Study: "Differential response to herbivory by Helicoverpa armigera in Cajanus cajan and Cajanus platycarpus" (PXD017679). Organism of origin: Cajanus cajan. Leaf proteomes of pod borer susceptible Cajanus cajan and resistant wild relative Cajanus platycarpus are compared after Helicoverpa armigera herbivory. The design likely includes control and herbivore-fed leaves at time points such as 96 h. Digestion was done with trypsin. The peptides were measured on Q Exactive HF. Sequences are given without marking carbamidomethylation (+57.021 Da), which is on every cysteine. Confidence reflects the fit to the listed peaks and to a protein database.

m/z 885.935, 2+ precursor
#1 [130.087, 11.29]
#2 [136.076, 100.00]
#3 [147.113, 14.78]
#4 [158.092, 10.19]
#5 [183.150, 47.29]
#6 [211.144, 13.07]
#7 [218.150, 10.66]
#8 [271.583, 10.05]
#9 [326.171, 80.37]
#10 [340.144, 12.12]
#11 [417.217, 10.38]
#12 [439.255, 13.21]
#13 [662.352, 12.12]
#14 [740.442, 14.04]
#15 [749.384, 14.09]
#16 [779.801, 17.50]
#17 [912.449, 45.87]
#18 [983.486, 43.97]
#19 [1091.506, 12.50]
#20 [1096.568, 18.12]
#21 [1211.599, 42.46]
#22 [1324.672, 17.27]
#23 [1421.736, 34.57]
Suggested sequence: GEYPLDLAYSMAELAK
Conf.: confident
Modifications: none; Molecular formula: C80H123N17O26S; Backbone bonds with an ion: 10 of 15; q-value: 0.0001; From protein: Protein STRUBBELIG-RECEPTOR FAMILY 8 (KK1_010268, A0A151TVG1); Protein positions: 598-613; Measured neutral mass: 1769.855 Da
Peak annotations:
| m/z | ion |
|---|---|
| 147.11 | y1+ |
| 218.15 | y2+ |
| 662.35 | y6+ |
| 749.38 | y7+ |
| 912.45 | y8+ |
| 983.49 | y9+ |
| 1096.57 | y10+ |
| 1211.60 | y11+ |
| 1324.67 | y12+ |
| 1421.74 | y13+ |
| 130.09 | y1-NH3+ |
| 1091.51 | b10-H2O+ |
| 183.15 | int(PL-CO) |
| 211.14 | int(PL) |
| 326.17 | int(PLD) |
| 439.26 | int(PLDL) |
| 136.08 | imm. Y |